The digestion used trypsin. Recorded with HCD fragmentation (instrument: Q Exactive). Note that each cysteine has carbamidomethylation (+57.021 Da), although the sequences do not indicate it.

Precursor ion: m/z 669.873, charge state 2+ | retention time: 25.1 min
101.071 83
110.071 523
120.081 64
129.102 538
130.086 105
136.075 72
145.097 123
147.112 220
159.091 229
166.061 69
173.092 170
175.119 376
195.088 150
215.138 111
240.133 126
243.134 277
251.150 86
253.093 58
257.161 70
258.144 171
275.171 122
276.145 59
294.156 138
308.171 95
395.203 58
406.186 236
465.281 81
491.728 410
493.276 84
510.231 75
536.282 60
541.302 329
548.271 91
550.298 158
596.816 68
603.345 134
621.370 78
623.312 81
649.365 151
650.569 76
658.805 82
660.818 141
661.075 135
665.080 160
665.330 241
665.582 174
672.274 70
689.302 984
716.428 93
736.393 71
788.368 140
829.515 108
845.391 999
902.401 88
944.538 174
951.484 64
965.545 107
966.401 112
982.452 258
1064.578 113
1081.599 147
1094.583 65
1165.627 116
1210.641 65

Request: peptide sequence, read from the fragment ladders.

Precursor record: m/z 669.873 | charge 2+ | neutral mass 1337.731 Da.

y ladder, starting at 19.018 for water plus a proton, read from the C-terminus:
y1 147.112: +128.094 = K
y2 275.171: +128.059 = Q
y ion 603.345: +328.174 = residues not identified by this step
y ion 716.428: +113.083 = L/I
y ion 829.515: +113.087 = L/I
y ion 944.538: +115.023 = D
y ion 1081.599: +137.061 = H
y ion 1210.641: +129.042 = E
The last y ion falls 128.10 short of MH+, which corresponds to K

b ladder, read from the N-terminal end, beginning with a proton (1.007):
b2 258.144: +257.137 = maybe E + K, or R + T; order not shown
b3 395.203: +137.059 = H
b4 510.231: +115.028 = D
b5 623.312: +113.081 = L/I
b6 736.393: +113.081 = L/I
b8 951.484: +215.091 = maybe N + T, or Q + S; order not shown
b9 1064.578: +113.094 = L/I
Final b -> MH+ less water: 256.15 = maybe K + Q; order not shown

So far the sequence reads KEHDLL[215.091 Da]LQK, with masses in place of the unread parts. Read L as L or I.

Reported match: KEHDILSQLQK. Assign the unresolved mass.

215.091 Da is SQ, whose residues add up to 215.091.
Total: 1337.730 Da calculated, 1337.731 Da from the precursor.

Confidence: near certain, 99%
Annotation:
101.071 imm(Q)
110.071 imm(H)
129.102 y1-H2O
130.086 y1-NH3
147.112 y1
240.133 b2-H2O
257.161 y2-H2O
258.144 b2
275.171 y2
395.203 b3
510.231 b4
541.302 y9(2+)
596.816 b10(2+)
603.345 y5
623.312 b5
716.428 y6
736.393 b6
829.515 y7
944.538 y8
951.484 b8
1064.578 b9
1081.599 y9
1210.641 y10